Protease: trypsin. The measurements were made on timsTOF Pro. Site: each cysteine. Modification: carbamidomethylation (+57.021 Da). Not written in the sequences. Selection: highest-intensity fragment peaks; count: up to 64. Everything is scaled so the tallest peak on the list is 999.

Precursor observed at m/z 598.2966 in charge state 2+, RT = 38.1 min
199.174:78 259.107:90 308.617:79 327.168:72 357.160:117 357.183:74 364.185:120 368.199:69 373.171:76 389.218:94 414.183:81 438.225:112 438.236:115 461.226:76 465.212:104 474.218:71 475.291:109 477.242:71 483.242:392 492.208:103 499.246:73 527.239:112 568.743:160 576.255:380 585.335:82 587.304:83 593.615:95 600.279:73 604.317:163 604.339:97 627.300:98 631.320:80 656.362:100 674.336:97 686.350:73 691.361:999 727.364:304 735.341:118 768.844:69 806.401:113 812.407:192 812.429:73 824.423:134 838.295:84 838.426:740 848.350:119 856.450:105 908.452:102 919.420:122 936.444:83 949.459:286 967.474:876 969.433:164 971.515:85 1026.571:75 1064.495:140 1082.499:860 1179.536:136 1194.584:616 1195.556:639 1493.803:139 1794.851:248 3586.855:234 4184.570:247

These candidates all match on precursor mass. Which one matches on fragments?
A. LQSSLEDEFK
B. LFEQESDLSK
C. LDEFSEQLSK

Choose C, LDEFSEQLSK. Compare the matched b and y ions: 1 for A, 2 for B and 6 for C.

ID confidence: 0.99
Matched peaks:
mz,ion
475.291,y4
492.208,int(FSEQ)
587.304,y5-NH3
604.339,y5
674.336,y6-NH3
691.361,y6
838.426,y7
949.459,y8-H2O
967.474,y8
1064.495,y9-H2O
1082.499,y9